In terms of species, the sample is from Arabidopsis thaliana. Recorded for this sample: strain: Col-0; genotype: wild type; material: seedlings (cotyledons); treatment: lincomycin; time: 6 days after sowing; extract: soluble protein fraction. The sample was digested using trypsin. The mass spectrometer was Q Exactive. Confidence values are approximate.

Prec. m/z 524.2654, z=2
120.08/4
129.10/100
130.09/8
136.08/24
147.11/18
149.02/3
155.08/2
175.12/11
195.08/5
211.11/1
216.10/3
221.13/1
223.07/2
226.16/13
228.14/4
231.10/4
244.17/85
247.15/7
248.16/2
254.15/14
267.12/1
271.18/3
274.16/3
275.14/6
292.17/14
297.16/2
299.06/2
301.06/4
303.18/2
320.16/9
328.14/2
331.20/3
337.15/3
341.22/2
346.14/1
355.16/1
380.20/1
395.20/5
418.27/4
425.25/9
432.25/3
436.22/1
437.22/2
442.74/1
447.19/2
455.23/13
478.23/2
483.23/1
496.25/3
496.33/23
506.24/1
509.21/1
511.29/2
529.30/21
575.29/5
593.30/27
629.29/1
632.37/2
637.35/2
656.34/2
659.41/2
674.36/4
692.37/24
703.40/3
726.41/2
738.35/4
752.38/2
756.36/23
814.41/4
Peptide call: YKYPTM(+15.99)TK
ID confidence: firm
Molecular formula: C48H74N10O14S
Error: +5.3 ppm
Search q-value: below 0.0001
Taxon: Arabidopsis thaliana
Residues whose order the peaks leave open: none
Identified fragments:
m/z 129.10: y1-H2O
m/z 130.09: y1-NH3
m/z 136.08: immonium Y
m/z 147.11: y1
m/z 248.16: y2
m/z 274.16: b2-H2O
m/z 275.14: b2-NH3
m/z 292.17: b2
m/z 328.14: internal-PTM(+15.99)-H2O
m/z 331.20: y3-CH4SO
m/z 346.14: internal-PTM(+15.99)
m/z 395.20: y3
m/z 432.25: y4-CH4SO
m/z 437.22: b3-H2O
m/z 442.74: y7 2+
m/z 447.19: internal-PTM(+15.99)T
m/z 455.23: b3
m/z 478.23: y4-H2O
m/z 496.25: y4
m/z 509.21: internal-YPTM(+15.99)
m/z 529.30: y5-CH4SO
m/z 575.29: y5-H2O
m/z 593.30: y5
m/z 692.37: y6-CH4SO
m/z 738.35: y6-H2O
m/z 756.36: y6